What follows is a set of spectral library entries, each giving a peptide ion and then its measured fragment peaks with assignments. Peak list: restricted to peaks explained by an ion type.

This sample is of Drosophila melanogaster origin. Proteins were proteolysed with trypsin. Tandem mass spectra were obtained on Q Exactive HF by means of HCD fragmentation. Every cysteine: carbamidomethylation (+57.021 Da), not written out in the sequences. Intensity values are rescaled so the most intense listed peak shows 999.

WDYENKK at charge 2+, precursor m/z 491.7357
84.082, 331 <immonium K-NH3>
87.056, 90 <immonium N>
88.040, 45 <immonium D>
102.056, 85 <immonium E>
129.103, 393 <y1-H2O>
130.087, 183 <y1-NH3>
136.076, 265 <immonium Y>
147.113, 307 <y1>
159.092, 999 <immonium W>
302.115, 82 <b2>
389.251, 123 <y3>
483.224, 118 <precursor-NH3²⁺>
681.360, 281 <y5>
796.385, 281 <y6>
Match confidence: 99%

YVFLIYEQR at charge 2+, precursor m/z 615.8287
86.097, 191 <immonium L/I>
101.071, 16 <immonium Q>
120.081, 355 <immonium F>
136.076, 866 <immonium Y>
158.092, 19 <y1-NH3>
175.119, 117 <y1>
219.149, 18 <internal-VF-CO>
233.165, 219 <internal-FL-CO>
235.144, 999 <a2>
247.144, 18 <internal-VF>
261.160, 186 <internal-FL>
263.139, 472 <b2>
277.155, 22 <internal-IY>
286.150, 75 <y2-NH3>
303.177, 269 <y2>
360.226, 20 <internal-VFL>
374.244, 16 <internal-FLI>
410.205, 190 <b3>
432.216, 84 <y3>
523.289, 16 <b4>
578.255, 42 <y4-NH3>
595.284, 434 <y4>
691.339, 22 <y5-NH3>
708.366, 600 <y5>
821.452, 315 <y6>
951.492, 17 <y7-NH3>
968.520, 784 <y7>
1067.579, 45 <y8>
Match confidence: 99%

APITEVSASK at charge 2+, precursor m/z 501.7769
70.066, 499 <immonium P>
72.082, 89 <immonium V>
74.061, 21 <immonium T>
84.045, 83 <immonium E-H2O>
84.081, 118 <immonium K-NH3>
86.097, 999 <immonium L/I>
102.055, 114 <immonium E>
129.102, 165 <y1-H2O>
130.087, 94 <y1-NH3>
141.102, 350 <a2>
147.113, 186 <y1>
169.097, 319 <b2>
183.149, 350 <internal-PI-CO>
197.129, 23 <internal-IT-H2O>
211.144, 111 <internal-PI>
215.139, 310 <internal-IT>
234.145, 88 <y2>
282.181, 21 <b3>
294.182, 24 <internal-PIT-H2O>
305.181, 48 <y3>
312.192, 23 <internal-PIT>
392.213, 135 <y4>
457.252, 87 <y9-H2O²⁺>
466.258, 239 <y9²⁺>
491.284, 117 <y5>
620.326, 114 <y6>
703.364, 22 <y7-H2O>
721.374, 584 <y7>
834.455, 245 <y8>
931.509, 27 <y9>
Match confidence: 99%

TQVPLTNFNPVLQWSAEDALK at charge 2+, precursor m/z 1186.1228
183.149, 78 <internal-PL-CO>
211.144, 79 <internal-PL>
216.099, 43 <internal-TN>
230.113, 952 <b2>
294.181, 55 <internal-PLT-H2O>
311.171, 60 <b3-H2O>
312.190, 69 <internal-PLT>
329.183, 172 <b3>
331.232, 62 <y3>
408.225, 61 <b4-H2O>
426.235, 170 <b4>
446.265, 49 <y4>
573.303, 152 <internal-PLTNF>
575.307, 49 <y5>
646.338, 72 <y6>
687.345, 226 <internal-PLTNFN>
733.375, 338 <y7>
883.458, 55 <b8-H2O>
901.443, 46 <y8-H2O>
919.455, 304 <y8>
1013.511, 87 <y18-NH3²⁺>
1022.031, 82 <y18²⁺>
1029.495, 61 <y9-H2O>
1030.479, 154 <y9-NH3>
1047.512, 247 <y9>
1160.596, 283 <y10>
1339.681, 59 <y12-NH3>
1356.716, 999 <y12>
1470.774, 369 <y13>
1617.830, 146 <y14>
1832.915, 66 <y16>
2043.065, 330 <y18>
Match confidence: 99%